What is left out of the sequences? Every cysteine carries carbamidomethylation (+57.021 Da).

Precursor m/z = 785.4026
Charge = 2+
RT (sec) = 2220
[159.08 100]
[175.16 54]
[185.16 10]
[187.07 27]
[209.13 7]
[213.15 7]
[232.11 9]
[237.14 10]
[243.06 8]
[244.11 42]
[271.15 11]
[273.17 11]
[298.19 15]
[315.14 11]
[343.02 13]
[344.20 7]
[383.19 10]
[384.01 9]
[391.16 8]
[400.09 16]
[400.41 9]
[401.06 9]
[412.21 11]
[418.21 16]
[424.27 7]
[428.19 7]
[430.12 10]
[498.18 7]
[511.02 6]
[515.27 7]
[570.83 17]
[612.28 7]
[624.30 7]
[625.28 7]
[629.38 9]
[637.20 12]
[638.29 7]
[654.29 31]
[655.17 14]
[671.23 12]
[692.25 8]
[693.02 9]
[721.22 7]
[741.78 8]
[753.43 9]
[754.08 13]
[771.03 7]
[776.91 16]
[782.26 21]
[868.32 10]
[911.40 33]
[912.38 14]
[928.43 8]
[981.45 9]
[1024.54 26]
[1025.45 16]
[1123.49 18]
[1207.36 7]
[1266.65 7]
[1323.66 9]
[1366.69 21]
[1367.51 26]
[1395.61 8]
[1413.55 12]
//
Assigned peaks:
175.16: y1
418.21: y3
671.23: y5
928.43: y7
570.83: y9++
692.25: y12++
741.78: y13++
187.07: b2
244.11: b3
430.12: b5
1266.65: b12
1395.61: b13
400.09: y3-H2O
654.29: y5-NH3
911.40: y7-NH3
1024.54: y8-NH3
1123.49: y9-NH3
1366.69: y12-NH3
412.21: b5-H2O
624.30: b7-H2O
753.43: b8-H2O
159.08: a2
273.17: a4
655.17: y5-NH3 iso1
912.38: y7-NH3 iso1
1025.45: y8-NH3 iso1
Best hit: SVGGEVIEQPRNER (0.99)
PTMs: none
Chemical formula: C64H108N22O24
Calculated monoisotopic mass: 1568.7907 Da
Mass error: -0.0 ppm
Explained intensity: 59%
From protein: Protease HtpX (htpX, P65813)
Protein's organism: Escherichia coli

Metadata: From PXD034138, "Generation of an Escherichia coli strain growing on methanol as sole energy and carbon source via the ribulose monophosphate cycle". Species sampled: Escherichia coli. Sample details: material: cells. Protein cleavage by trypsin. Mass spectrometer: Orbitrap Fusion Lumos. Fragment m/z values are accurate only to about 0.5.